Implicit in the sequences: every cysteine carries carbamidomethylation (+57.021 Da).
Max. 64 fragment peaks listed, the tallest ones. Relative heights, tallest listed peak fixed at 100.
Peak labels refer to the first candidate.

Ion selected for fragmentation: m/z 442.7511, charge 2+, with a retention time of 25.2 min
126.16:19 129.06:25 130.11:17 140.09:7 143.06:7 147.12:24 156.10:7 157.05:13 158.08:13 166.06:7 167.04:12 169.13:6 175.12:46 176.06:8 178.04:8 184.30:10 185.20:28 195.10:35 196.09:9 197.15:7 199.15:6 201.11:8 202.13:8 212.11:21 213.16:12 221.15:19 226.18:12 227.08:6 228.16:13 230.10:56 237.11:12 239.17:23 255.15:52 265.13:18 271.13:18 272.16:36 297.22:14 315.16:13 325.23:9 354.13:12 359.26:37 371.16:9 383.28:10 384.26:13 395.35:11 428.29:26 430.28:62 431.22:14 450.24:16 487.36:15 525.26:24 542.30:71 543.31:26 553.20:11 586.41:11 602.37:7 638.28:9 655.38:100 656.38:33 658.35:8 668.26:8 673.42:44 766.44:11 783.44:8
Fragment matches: 157.05 is y1-H2O, 158.08 is y1-NH3, 175.12 is y1, 202.13 is a2, 212.11 is b2-H2O, 230.10 is b2, 255.15 is y2-NH3, 272.16 is y2, 315.16 is a3, 325.23 is b3-H2O, 371.16 is y3, 428.29 is y4, 525.26 is y5-NH3, 542.30 is y5, 543.31 is y5 iso1, 655.38 is y6, 656.38 is y6 iso1, 766.44 is y7-NH3, 783.44 is y7
Likeliest peptide: TQINGVPR 0.99
Elemental formula: C37H65N13O12 | Share of listed intensity explained: 46% | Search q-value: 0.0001 | From protein: Threonine--tRNA ligase (thrS, A0QWG2) | Residues: 647-654 | Species: Mycolicibacterium smegmatis | Neutral mass: 883.488 Da

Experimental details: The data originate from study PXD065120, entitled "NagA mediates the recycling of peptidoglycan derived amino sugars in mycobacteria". The specimen is from Mycolicibacterium smegmatis. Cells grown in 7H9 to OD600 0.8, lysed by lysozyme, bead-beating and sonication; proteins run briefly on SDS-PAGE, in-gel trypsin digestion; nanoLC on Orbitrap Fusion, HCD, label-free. Proteolytic enzyme: trypsin. The data come from Orbitrap Fusion. Expect fragment mass errors of up to 0.5 m/z.